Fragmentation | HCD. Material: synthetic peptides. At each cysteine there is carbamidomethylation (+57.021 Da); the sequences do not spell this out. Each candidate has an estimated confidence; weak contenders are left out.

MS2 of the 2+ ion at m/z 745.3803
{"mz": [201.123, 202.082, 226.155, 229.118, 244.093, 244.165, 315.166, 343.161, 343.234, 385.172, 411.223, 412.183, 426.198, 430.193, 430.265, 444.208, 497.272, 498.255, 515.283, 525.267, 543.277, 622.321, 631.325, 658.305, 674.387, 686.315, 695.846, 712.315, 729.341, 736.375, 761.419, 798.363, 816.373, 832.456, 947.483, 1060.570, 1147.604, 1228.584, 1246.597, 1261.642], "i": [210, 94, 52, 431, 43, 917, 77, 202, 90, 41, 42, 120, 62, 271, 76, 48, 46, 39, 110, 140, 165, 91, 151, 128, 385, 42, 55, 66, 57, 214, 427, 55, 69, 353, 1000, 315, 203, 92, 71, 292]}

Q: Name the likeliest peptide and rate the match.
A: VENSLDASPFSVPK
Certainty: almost certain

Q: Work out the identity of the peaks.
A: [(201.123, "a2"), (202.082, "int. NS"), (226.155, "y2-H2O"), (229.118, "b2"), (244.093, "int. EN"), (244.165, "y2"), (315.166, "a3"), (343.161, "b3"), (343.234, "y3"), (412.183, "b4-H2O"), (430.193, "b4"), (430.265, "y4"), (444.208, "int. ENSL"), (515.283, "a5"), (525.267, "b5-H2O"), (543.277, "b5"), (622.321, "y12-H2O^2"), (631.325, "y12^2"), (658.305, "b6"), (674.387, "y6"), (695.846, "y13^2"), (712.315, "b7-NH3"), (729.341, "b7"), (736.375, "parent-H2O^2"), (761.419, "y7"), (798.363, "b8-H2O"), (816.373, "b8"), (832.456, "y8"), (947.483, "y9"), (1060.570, "y10"), (1147.604, "y11"), (1228.584, "b12-H2O"), (1246.597, "b12"), (1261.642, "y12")]

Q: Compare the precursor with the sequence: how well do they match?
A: From the calculated m/z, 745.3803, an error of 0.0 ppm follows.

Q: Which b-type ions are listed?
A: b2, b3, b4, b5, b6, b7, b8 and b12.

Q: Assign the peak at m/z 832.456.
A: The peak at m/z 832.456 comes from y8, that is, the last 8 residues (ASPFSVPK), charge 1+.